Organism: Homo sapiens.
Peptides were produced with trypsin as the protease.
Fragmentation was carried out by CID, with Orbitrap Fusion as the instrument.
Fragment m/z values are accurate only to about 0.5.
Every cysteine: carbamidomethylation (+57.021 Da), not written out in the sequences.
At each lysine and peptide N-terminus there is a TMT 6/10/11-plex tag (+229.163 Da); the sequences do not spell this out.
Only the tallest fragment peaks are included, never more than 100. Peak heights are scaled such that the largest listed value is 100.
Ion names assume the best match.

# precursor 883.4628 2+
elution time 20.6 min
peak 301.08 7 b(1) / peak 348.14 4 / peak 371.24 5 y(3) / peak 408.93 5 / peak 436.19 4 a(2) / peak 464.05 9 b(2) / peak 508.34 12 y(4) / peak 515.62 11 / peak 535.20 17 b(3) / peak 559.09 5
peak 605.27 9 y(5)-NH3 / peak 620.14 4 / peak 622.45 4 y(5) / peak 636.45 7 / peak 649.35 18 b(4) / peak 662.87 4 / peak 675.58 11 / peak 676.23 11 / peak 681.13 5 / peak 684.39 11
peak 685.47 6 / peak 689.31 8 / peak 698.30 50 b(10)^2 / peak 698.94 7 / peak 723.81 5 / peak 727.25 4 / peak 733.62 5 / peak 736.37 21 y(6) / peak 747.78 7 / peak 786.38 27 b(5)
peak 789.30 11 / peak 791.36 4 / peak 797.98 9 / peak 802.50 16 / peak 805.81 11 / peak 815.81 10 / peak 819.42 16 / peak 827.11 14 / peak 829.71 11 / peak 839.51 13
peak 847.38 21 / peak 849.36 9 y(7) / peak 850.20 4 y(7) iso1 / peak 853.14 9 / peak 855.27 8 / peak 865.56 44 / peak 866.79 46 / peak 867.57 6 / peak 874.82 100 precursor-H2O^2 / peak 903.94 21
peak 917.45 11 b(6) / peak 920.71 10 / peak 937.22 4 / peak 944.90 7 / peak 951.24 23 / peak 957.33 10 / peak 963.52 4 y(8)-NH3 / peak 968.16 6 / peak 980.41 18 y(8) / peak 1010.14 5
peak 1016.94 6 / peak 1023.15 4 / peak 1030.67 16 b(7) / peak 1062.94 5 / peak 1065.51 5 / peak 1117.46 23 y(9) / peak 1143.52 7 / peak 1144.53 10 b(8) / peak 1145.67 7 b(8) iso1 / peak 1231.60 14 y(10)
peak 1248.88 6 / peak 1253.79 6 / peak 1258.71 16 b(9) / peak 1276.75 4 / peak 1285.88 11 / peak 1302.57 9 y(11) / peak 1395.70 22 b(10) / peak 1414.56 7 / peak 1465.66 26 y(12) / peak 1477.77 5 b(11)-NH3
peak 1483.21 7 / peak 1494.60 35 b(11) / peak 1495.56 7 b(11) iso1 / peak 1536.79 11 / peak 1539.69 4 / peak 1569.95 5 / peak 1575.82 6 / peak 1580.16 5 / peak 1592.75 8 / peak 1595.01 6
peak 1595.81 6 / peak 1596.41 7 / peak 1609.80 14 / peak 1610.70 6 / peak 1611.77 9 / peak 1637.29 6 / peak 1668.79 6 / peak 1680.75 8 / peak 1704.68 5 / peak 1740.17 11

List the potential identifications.
AYANHMINNHVPR, probability 99%

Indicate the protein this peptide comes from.
Pogo transposable element with ZNF domain (POGZ, Q7Z3K3), residues 785 to 797.

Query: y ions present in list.
y3, y4, y5, y6, y7, y8, y9, y10, y11 and y12.

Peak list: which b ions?
b1, b2, b3, b4, b5, b6, b7, b8, b9, b10 and b11.